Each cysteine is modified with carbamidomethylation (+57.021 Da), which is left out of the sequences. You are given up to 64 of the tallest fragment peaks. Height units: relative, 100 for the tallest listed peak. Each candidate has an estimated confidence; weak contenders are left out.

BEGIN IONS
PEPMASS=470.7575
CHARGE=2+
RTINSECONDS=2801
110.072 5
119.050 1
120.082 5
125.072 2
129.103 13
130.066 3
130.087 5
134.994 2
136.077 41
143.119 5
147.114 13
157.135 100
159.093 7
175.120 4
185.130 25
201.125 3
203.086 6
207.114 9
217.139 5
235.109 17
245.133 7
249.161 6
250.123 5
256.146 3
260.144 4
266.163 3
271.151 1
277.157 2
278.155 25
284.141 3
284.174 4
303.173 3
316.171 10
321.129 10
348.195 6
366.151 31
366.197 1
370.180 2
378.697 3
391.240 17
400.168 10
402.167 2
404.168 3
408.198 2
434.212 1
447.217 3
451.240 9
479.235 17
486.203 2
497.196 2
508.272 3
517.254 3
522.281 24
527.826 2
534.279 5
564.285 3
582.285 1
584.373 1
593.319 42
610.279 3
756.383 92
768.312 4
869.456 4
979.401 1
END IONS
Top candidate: ALYAMLMK (prob. 99%)
Modifications: none
Precursor error: +8.8 ppm
Explained intensity: 79%
Bonds covered: 6 of 7
Protein: Tumor necrosis factor receptor superfamily member 10A (TNFRSF10A, O00220)
Residues: 407-414
Protein's organism: Homo sapiens
Observed mass: 939.500 Da
Identified fragments:
147.11 y1
278.16 y2
391.24 y3
522.28 y4
593.32 y5
756.38 y6
378.70 y6++
185.13 b2
348.20 b3
129.10 y1-H2O
130.09 y1-NH3
260.14 y2-H2O
370.18 y6-NH3++
157.14 a2
203.09 internal-AM
207.11 internal-YA-CO
217.14 internal-ML-CO
235.11 internal-YA
245.13 internal-ML
249.16 internal-LY-CO
277.16 internal-LY
316.17 internal-AML
366.15 internal-YAM
479.24 internal-LYAM
136.08 imm. Y

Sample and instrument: The sample was sourced from Homo sapiens. The spectra were recorded with HCD fragmentation.